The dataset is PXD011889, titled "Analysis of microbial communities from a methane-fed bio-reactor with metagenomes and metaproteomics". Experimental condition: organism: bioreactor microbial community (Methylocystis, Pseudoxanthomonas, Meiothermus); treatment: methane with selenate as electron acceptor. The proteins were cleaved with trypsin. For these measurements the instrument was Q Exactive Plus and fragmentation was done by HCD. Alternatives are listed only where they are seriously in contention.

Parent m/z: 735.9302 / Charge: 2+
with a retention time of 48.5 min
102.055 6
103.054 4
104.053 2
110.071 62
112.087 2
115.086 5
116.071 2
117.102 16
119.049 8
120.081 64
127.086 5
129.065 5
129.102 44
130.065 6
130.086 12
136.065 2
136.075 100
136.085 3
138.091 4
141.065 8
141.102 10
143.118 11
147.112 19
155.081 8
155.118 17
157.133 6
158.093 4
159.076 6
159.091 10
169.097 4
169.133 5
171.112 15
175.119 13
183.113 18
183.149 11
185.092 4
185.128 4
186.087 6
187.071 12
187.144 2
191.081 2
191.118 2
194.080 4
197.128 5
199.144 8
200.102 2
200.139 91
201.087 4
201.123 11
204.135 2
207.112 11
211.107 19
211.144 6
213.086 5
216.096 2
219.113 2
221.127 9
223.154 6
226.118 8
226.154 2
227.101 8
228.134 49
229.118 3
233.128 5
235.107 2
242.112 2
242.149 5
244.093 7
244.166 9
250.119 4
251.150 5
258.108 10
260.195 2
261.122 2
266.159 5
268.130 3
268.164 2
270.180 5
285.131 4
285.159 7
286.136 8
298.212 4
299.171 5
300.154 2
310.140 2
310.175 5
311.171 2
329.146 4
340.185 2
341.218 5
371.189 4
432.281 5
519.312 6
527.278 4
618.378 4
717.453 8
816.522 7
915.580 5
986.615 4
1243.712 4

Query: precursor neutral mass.
1469.846 Da; that is (m/z − 1.00728) times 2.

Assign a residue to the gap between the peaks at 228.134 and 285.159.
The spacing comes out at 57.025. That corresponds to glycine (G), residue mass 57.021.

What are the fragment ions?
  147.11 y1
  260.20 y2
  432.28 y4
  519.31 y5
  618.38 y6
  717.45 y7
  816.52 y8
  915.58 y9
  986.62 y10
  1243.71 y13
  228.13 b2
  285.16 b3
  129.10 y1-H2O
  130.09 y1-NH3
  211.11 b2-NH3
  268.13 b3-NH3
  200.14 a2
  242.15 AAV internal
  258.11 GEA internal
  270.18 AVV internal
  298.21 VVV internal
  300.15 LGE internal
  329.15 GEAA internal
  341.22 AAVV internal
  371.19 LGEA internal
  102.06 imm. E

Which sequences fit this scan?
NLGEAAVVVVSTAIK
Estimated confidence: 99%